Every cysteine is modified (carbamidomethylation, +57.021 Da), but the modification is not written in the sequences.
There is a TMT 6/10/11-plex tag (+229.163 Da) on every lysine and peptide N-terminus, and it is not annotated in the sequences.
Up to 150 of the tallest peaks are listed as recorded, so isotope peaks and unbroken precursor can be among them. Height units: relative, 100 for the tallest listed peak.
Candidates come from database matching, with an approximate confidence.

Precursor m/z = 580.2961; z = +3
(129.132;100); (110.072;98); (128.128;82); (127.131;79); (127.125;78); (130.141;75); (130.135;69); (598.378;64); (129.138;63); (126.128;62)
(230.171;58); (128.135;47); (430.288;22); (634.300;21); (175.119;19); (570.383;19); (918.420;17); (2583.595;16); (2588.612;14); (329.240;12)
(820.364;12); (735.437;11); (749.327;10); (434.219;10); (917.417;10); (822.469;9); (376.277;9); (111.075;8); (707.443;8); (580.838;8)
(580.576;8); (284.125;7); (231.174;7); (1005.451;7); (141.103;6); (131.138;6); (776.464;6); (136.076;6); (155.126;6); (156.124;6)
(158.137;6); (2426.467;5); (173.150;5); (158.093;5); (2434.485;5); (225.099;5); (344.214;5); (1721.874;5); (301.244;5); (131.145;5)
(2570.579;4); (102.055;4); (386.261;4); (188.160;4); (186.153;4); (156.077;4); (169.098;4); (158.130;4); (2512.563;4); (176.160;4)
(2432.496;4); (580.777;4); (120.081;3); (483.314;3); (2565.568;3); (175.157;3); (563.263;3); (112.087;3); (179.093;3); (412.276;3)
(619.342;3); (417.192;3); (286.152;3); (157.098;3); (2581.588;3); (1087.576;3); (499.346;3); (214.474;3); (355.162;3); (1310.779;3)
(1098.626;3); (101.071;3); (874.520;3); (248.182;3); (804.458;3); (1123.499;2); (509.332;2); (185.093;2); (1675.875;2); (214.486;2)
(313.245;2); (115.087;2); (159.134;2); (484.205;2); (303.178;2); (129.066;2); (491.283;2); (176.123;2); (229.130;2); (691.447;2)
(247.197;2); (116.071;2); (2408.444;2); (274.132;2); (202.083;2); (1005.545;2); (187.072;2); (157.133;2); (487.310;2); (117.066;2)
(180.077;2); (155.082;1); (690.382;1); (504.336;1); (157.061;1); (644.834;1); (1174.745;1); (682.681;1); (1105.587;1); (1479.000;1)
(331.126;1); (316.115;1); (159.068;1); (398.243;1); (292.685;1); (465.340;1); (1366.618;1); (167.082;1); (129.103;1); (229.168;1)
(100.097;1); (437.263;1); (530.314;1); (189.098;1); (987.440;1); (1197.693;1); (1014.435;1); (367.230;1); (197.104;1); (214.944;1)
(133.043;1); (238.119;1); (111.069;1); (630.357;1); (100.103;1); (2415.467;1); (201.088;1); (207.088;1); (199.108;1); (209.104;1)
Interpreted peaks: internal GA-CO (101.07) | imm E (102.06) | imm H (110.07) | imm H 13C (111.08) | imm R-NH3 (112.09) | reporter ion (126.13) | reporter ion (127.13) | reporter ion (127.13) | reporter ion (128.13) | reporter ion (128.14) | internal GA (129.07) | reporter ion (129.13) | reporter ion (129.14) | reporter ion (130.14) | reporter ion (130.14) | reporter ion (131.14) | reporter ion (131.15) | internal PA-CO (141.10) | internal SP-CO (157.10) | y1-NH3 (158.09) | internal SP-H2O (167.08) | internal PA (169.10) | y1 (175.12) | y1 13C (176.12) | internal SP (185.09) | internal AD (187.07) | internal HS-CO (197.10) | internal TP (199.11) | internal AE (201.09) | internal HS-H2O (207.09) | internal AH (209.10) | internal HS (225.10) | y2-NH3 (229.13) | whole tag (230.17) | whole tag 13C (231.17) | internal PAD (284.13) | y3-NH3 (286.15) | a1 (301.24) | y3 (303.18) | internal DAE (316.12) | b1 (329.24) | internal PADA (355.16) | b2-H2O (412.28) | y4-NH3 (417.19) | b2 (430.29) | y4 (434.22) | internal PADAE (484.21) | a3 (499.35) | b3-H2O (509.33) | y5 (563.26) | a4 (570.38) | b4 (598.38) | y6 (634.30) | a5 (707.44) | b5 (735.44) | y7 (749.33) | b6-H2O (804.46) | y8 (820.36) | b6 (822.47) | y9 (917.42) | b9-H2O (1087.58) | b9 (1105.59) | y11-H2O (1123.50)
Candidate sequences:
1. VTPAHSPADAEMGAR (confidence 99%)
Molecular formula: C70[13C]4H120N21[15N]O24S | Precursor error: -0.4 ppm | Backbone bonds with an ion: 12 of 14 | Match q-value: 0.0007 | From protein: Valine--tRNA ligase, mitochondrial (VARS2, Q5ST30) | Neutral mass: 1737.866 Da | Order taken from the database: P3-A4, G13-A14

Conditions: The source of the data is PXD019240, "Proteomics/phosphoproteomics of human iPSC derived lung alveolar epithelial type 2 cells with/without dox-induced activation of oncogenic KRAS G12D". In terms of species, the sample is from Homo sapiens. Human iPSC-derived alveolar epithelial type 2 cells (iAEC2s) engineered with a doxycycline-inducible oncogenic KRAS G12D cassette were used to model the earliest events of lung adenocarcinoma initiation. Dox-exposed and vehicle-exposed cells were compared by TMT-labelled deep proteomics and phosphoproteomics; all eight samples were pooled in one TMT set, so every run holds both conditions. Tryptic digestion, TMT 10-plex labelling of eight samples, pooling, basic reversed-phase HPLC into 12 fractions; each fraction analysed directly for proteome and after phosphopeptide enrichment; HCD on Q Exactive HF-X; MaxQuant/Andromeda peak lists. Experimental condition: strain: iPSC line with NKX2-1 GFP and SFTPC tdTomato reporters; material: iPSC-derived alveolar epithelial type 2 cells; genotype: doxycycline-inducible KRAS G12D in AAVS1; extract: whole proteome; tmt mix: doxycycline vs vehicle. For digestion, trypsin was used. MS used: Q Exactive HF-X. Note that fragments of known charge are reported as if singly charged.